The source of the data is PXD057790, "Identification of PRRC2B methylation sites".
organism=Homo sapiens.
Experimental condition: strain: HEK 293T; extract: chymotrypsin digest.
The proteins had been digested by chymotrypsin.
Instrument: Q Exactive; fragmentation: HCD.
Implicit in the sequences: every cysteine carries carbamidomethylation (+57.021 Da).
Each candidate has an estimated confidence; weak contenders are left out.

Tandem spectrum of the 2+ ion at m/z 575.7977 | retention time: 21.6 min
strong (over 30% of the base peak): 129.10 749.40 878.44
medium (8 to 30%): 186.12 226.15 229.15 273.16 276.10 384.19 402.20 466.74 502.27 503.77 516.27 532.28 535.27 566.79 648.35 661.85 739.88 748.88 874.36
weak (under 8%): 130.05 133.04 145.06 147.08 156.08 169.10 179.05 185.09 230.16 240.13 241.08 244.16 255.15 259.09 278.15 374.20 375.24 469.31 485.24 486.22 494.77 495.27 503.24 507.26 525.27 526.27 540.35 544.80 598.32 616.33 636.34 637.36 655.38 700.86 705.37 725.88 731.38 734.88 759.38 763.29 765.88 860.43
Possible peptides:
#1 SGKETICRVT	99%
Formula: C46H83N15O17S | Precursor error: -0.3 ppm | Neutral mass: 1149.581 Da | Order not fixed by the main ion series: none
Peaks accounted for: 375.24 (y3), 535.27 (y4), 648.35 (y5), 749.40 (y6), 878.44 (y7), 503.77 (y8(2+)), 532.28 (y9(2+)), 145.06 (b2), 273.16 (b3), 402.20 (b4), 616.33 (b6), 466.74 (b8(2+)), 516.27 (b9(2+)), 731.38 (y6-H2O), 860.43 (y7-H2O), 494.77 (y8-H2O(2+)), 255.15 (b3-H2O), 384.19 (b4-H2O), 485.24 (b5-H2O), 486.22 (b5-NH3), 598.32 (b6-H2O), 507.26 (b9-H2O(2+)), 374.20 (a4), 566.79 (precursor-H2O(2+)), 186.12 (internal GK), 133.04 (Imm-C(cam))